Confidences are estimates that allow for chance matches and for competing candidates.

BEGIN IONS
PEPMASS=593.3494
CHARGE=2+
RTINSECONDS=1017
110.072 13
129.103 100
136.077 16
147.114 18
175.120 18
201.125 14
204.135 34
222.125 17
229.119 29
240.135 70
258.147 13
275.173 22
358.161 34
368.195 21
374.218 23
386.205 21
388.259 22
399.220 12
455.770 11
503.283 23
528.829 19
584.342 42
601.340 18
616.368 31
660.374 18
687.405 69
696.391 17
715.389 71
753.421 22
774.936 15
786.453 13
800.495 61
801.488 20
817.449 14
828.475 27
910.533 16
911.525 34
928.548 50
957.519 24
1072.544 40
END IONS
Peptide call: EKQLALDLAGK 99%
Chemical formula: C52H92N14O17
From protein: Large ribosomal subunit protein bL9 (rplI, A0A8S0Y1P9)
Location: 61-71
Observed mass: 1184.684 Da
Explained peaks: 129.103 y(1)-18, 147.114 y(1), 204.135 y(2), 240.135 b(2)-18, 258.147 b(2), 275.173 y(3), 368.195 b(3)-18, 386.205 b(3), 388.259 y(4), 455.770 y(9)-18^2, 503.283 y(5), 528.829 y(10)^2, 584.342 precursor-18^2, 616.368 y(6), 687.405 y(7), 800.495 y(8), 910.533 y(9)-18, 911.525 b(8), 928.548 y(9)
Probably mixed in: IDEINNLGAAR [z=2] - 175.120 y(1), 229.119 b(2), 358.161 b(3), 374.218 y(4), 715.389 y(7), 828.475 y(8), 957.519 y(9), 1072.544 y(10)

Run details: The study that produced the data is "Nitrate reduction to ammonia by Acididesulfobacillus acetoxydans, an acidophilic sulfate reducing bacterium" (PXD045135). The biological source of the sample is Acididesulfobacillus acetoxydans. Digestion: trypsin. Fragmentation was carried out by HCD, with Orbitrap Exploris 480 as the instrument.